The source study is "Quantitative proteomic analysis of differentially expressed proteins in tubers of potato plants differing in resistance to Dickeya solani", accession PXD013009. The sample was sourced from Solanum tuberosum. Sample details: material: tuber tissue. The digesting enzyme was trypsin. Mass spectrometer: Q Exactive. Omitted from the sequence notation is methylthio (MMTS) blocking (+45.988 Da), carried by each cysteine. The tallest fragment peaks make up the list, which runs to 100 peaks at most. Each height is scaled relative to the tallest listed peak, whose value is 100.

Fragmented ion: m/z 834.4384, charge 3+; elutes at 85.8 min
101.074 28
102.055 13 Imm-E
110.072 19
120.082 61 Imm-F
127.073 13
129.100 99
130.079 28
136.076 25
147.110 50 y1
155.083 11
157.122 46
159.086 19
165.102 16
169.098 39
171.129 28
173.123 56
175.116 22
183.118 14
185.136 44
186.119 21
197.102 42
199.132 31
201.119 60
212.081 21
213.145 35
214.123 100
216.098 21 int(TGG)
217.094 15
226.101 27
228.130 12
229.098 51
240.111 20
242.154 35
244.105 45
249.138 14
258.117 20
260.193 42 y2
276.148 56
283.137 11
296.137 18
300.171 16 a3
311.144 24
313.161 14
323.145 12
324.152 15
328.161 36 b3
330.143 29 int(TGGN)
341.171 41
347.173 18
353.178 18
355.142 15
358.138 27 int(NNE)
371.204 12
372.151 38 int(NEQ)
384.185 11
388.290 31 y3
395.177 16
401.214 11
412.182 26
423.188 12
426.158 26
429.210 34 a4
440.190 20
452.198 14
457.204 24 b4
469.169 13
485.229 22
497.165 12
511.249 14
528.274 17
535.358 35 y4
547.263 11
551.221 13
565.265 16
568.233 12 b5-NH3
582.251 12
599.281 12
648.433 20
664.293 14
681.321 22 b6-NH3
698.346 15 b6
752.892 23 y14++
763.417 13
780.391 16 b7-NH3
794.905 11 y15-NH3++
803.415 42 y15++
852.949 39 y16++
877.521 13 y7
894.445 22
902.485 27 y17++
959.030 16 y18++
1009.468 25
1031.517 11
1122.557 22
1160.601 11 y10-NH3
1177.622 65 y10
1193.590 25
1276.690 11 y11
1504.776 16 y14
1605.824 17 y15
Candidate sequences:
  VNNEQLVVTGGNVGNENDIFKIK	very strong, 99%
Modified residues: none
Elemental formula: C108H177N31O37
Calculated mass: 2500.2922 Da
Precursor mass error: +0.5 ppm
Share of listed intensity explained: 32%
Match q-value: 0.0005
Precursor neutral mass: 2500.293 Da
Order taken from the database: V1-N3, G10-N12, G14-E16, N17-I19